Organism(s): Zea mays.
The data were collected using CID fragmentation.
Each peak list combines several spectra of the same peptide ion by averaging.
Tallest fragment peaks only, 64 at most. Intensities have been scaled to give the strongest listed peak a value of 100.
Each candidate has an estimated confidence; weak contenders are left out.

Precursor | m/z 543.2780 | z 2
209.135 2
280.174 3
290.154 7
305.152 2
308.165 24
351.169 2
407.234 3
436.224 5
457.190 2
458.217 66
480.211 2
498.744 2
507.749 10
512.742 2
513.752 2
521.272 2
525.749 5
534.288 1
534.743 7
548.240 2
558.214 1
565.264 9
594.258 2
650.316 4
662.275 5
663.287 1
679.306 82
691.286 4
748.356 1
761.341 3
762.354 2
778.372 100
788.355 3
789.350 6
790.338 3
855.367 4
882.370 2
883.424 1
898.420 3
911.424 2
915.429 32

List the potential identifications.
AVHVNENFR
ID confidence: 0.99
Also possible: none found

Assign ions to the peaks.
{"280.174": "a_3", "290.154": "b_3-H2O", "305.152": "y_2-NH3", "308.165": "b_3", "351.169": "internal-HVN", "407.234": "b_4", "436.224": "y_3", "457.190": "internal-VNEN", "458.217": "y_7++", "480.211": "internal-HVNE", "498.744": "y_8-H2O++", "507.749": "y_8++", "521.272": "b_5", "548.240": "y_4-NH3", "565.264": "y_4", "650.316": "b_6", "662.275": "y_5-NH3", "663.287": "y_5-NH3 iso1", "679.306": "y_5", "761.341": "y_6-NH3", "762.354": "y_6-NH3 iso1", "778.372": "y_6", "883.424": "a_8", "911.424": "b_8", "915.429": "y_7"}

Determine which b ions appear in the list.
b3, b4, b5, b6 and b8.

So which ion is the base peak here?
Ion y_6 is the peak at m/z 778.372: the last 6 residues (VNENFR), charge 1+.